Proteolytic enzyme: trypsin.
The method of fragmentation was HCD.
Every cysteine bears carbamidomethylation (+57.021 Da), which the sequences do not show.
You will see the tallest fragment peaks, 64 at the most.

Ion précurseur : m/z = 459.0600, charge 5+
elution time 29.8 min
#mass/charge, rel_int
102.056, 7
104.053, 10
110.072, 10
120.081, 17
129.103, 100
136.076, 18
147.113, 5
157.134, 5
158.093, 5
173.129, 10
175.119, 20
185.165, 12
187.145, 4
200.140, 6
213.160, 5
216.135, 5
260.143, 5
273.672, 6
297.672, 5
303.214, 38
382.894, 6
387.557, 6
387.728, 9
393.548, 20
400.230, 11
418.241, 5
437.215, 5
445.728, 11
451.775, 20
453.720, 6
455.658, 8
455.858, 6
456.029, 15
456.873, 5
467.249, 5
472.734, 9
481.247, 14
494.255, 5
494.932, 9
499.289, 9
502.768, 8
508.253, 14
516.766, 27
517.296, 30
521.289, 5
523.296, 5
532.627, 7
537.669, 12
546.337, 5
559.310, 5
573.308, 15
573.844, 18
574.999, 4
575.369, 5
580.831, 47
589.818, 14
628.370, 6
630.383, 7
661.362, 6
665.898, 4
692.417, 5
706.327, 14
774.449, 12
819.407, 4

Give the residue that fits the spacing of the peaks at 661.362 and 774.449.
Gap of 113.087 observed, consistent with residue mass 113.084 for leucine or isoleucine (L/I).

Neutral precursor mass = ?
2290.264 Da, calculated as (m/z − 1.00728) × 5.

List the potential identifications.
FRKETNNAAIIMKIDKDKR (0.99)

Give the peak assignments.
102.06 (imm. E) | 104.05 (imm. M) | 120.08 (imm. F) | 158.09 (y1-NH3) | 175.12 (y1) | 260.14 (int MK) | 273.67 (y4++) | 303.21 (y2) | 382.89 (y9+++) | 387.73 (y6++) | 400.23 (y3-H2O) | 418.24 (y3) | 437.22 (b7-NH3++) | 445.73 (b7++) | 451.78 (y7++) | 455.66 (precursor-NH3^5) | 455.86 (precursor-NH3^5 isotope) | 472.73 (b8-NH3++) | 481.25 (b8++) | 508.25 (b9-NH3++) | 516.77 (b9++) | 517.30 (y8++) | 546.34 (y4) | 573.31 (b10++) | 573.84 (y9++) | 630.38 (y10++) | 661.36 (y5) | 665.90 (y11++) | 692.42 (y12-H2O++) | 774.45 (y6)